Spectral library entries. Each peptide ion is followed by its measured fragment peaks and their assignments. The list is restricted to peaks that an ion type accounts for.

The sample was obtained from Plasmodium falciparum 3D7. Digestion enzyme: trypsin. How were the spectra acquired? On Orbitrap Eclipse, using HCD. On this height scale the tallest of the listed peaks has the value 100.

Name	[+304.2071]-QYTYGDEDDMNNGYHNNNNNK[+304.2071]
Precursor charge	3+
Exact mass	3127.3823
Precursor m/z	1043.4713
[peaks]
110.0714, 90% immonium H / 136.0757, 34% immonium Y / 229.0931, 14% internal NN / 245.0766, 7% internal DE
252.1092, 24% internal HN / 265.1186, 9% internal YT / 301.1295, 7% internal YH / 305.2148, 59% cleaved tag
336.1188, 9% internal YGD / 405.2785, 35% a1 / 433.2740, 100% b1 / 451.3207, 47% y1
472.1950, 7% internal NGYH / 480.1937, 10% internal HNNN / 565.3637, 35% y2 / 568.3428, 17% a2
571.2869, 11% y7-NH3++ / 579.8014, 10% y7++ / 596.3369, 47% b2 / 669.3917, 10% a3
679.4075, 21% y3 / 697.3841, 35% b3 / 793.4506, 17% y4 / 860.4484, 21% b4
907.4891, 17% y5 / 917.4698, 19% b5 / 1004.5101, 14% y6-NH3 / 1021.5334, 15% y6
1032.4979, 32% b6 / 1158.5939, 11% y7 / 1276.5593, 11% b8 / 1378.6700, 10% y9
1391.5918, 22% b9 / 1392.6002, 23% b9 iso1
$$$$
How sure: 0.99

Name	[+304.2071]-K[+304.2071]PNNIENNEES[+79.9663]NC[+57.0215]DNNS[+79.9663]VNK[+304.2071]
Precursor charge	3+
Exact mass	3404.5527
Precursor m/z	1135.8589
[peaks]
212.1031, 10% internal PN / 229.0930, 9% internal NN / 244.0923, 6% internal EN / 305.2146, 70% cleaved tag
326.1462, 15% internal PNN / 369.2632, 17% b1++ / 434.2933, 5% y1-NH3 / 451.3206, 68% y1
474.8096, 11% b3++ / 531.8317, 35% b4++ / 548.3373, 10% y2-NH3 / 565.3637, 80% y2
568.2697, 6% internal PNNIE / 588.3746, 18% b5++ / 652.8956, 15% b6++ / 664.4330, 23% y3
709.5224, 20% a1 / 709.9149, 10% b7++ / 733.4532, 31% y4-H3PO4 / 737.5181, 100% b1
766.9435, 5% b8++ / 822.9543, 5% b9-NH3++ / 831.4630, 7% b9++ / 847.4950, 16% y5-H3PO4
886.9739, 5% b10-H2O++ / 948.6107, 7% b3 / 961.5379, 10% y6-H3PO4 / 1062.6569, 13% b4
1304.7874, 5% b6
$$$$
How sure: 0.99

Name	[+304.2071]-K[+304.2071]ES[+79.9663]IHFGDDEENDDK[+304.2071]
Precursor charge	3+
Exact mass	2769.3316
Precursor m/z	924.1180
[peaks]
110.0712, 21% immonium H / 305.2142, 58% cleaved tag / 451.3199, 100% y1 / 468.2939, 25% b3-H3PO4++
524.8371, 10% b4-H3PO4++ / 566.3470, 54% y2 / 593.3657, 40% b5-H3PO4++ / 666.9004, 9% b6-H3PO4++
681.3743, 17% y3 / 737.5161, 21% b1 / 752.9235, 14% b8-H3PO4++ / 795.4159, 25% y4
810.4370, 16% b9-H3PO4++ / 810.9386, 23% b9-H3PO4++ iso1 / 866.5588, 15% b2 / 874.9560, 9% b10-H3PO4++
875.4636, 11% b10-H3PO4++ iso1 / 891.4567, 10% parent-H3PO4+++ / 935.5807, 18% b3-H3PO4 / 1035.4913, 11% y6-H2O
1048.6650, 11% b4-H3PO4 / 1053.5020, 21% y6 / 1054.5103, 23% y6 iso1 / 1111.5314, 9% b14-H3PO4++
1112.0295, 17% b14-H3PO4++ iso1 / 1168.5299, 11% y7 / 1169.5314, 12% y7 iso1 / 1185.7211, 13% b5-H3PO4
1340.5760, 26% y9 / 1487.6433, 19% y10 / 1488.6454, 22% y10 iso1
$$$$
How sure: 0.99

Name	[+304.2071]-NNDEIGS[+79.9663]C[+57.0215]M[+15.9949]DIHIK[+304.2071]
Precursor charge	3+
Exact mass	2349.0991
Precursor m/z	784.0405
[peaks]
110.0711, 38% immonium H / 223.1549, 15% internal IH-CO / 251.1499, 14% internal IH / 305.2141, 15% cleaved tag
351.2349, 26% y3++ / 407.7770, 7% y4++ / 419.2574, 8% b1 / 451.3199, 100% y1
533.3010, 7% b2 / 564.4044, 73% y2 / 648.3275, 32% b3 / 701.4636, 39% y3
749.3757, 9% a4 / 751.3821, 10% parent-H3PO4+++ / 760.3442, 3% b4-NH3 / 777.3707, 48% b4
814.5479, 7% y4 / 844.8716, 3% b12-H3PO4++ / 862.4589, 10% a5 / 873.4299, 3% b5-NH3
890.4543, 42% b5 / 947.4771, 7% b6 / 1016.5024, 11% b7-H3PO4 / 1438.5927, 5% b10-H3PO4
$$$$
How sure: 0.99

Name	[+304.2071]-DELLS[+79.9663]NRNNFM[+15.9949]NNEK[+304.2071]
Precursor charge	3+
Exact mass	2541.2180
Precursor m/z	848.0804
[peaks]
305.2146, 58% cleaved tag / 420.2416, 79% b1 / 451.3204, 100% y1 / 521.2898, 14% a2
549.2850, 51% b2 / 557.8121, 13% b7-H3PO4++ / 580.3633, 20% y2 / 634.3745, 25% a3
662.3685, 48% b3 / 694.4061, 18% y3 / 775.4527, 26% b4 / 808.4509, 26% y4
815.4220, 98% parent-H3PO4+++ / 844.4745, 22% b5-H3PO4 / 891.4837, 14% y5-CH4SO
$$$$
How sure: 0.99

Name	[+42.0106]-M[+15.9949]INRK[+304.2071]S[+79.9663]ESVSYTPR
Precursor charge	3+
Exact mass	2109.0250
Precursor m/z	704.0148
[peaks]
136.0757, 36% immonium Y / 158.0925, 14% y1-NH3 / 175.1190, 41% y1 / 190.0532, 29% b1
255.1452, 100% y2-NH3 / 272.1718, 56% y2 / 305.2147, 42% cleaved tag / 356.1930, 17% y3-NH3
373.2197, 14% y3 / 509.2835, 18% b4-CH4SO / 536.2835, 18% y4 / 623.3146, 40% y5
671.3578, 39% parent-H3PO4+++ / 682.6835, 28% parent-CH4SO+++ / 720.3939, 20% y10-H3PO4++ / 722.3843, 26% y6
809.4158, 53% y7 / 885.4568, 30% internal RK[+304.2071]S[+79.9663]E / 920.4523, 19% y8-H2O / 938.4617, 34% y8
1007.4797, 30% y9-H3PO4
$$$$
How sure: 0.98